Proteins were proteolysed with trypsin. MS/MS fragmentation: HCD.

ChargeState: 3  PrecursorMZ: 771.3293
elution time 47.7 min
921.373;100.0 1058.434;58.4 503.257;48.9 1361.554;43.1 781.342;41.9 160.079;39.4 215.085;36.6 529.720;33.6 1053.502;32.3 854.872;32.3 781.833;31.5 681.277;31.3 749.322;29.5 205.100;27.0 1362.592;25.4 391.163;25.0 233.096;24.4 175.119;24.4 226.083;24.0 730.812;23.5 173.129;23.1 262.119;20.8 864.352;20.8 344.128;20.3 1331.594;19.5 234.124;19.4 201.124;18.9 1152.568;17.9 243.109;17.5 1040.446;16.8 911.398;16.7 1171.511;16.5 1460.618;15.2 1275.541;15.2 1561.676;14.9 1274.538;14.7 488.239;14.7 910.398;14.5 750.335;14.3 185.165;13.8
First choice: MTENQFTVSCLHGDMDQAER
Match probability: 0.99
Alternatives: n/a
PTMs: none; Monoisotopic mass: 2310.9668 Da; Error: -0.3 ppm; Bond coverage: 13 of 19; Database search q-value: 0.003; Measured neutral mass: 2310.966 Da
Peak identities: 175.12 y1 +R, 503.26 y4 +QAE, 749.32 y6 +MD, 864.35 y7 +D, 921.37 y8 +G, 1058.43 y9 +H, 529.72 y9(2+), 1171.51 y10 +L, 1274.54 y11 +C, 1361.55 y12 +S, 681.28 y12(2+), 1460.62 y13 +V, 730.81 y13(2+), 1561.68 y14 +T, 781.34 y14(2+), 854.87 y15(2+) +F, 1040.45 y18(2+) +ENQ, 233.10 b2 +MT, 910.40 y16-NH3(2+), 215.09 b2-H2O, 344.13 b3-H2O, 205.10 a2, 173.13 int TV-CO, 201.12 int TV, 243.11 int NQ, 391.16 int TVSC, 1275.54 y11+i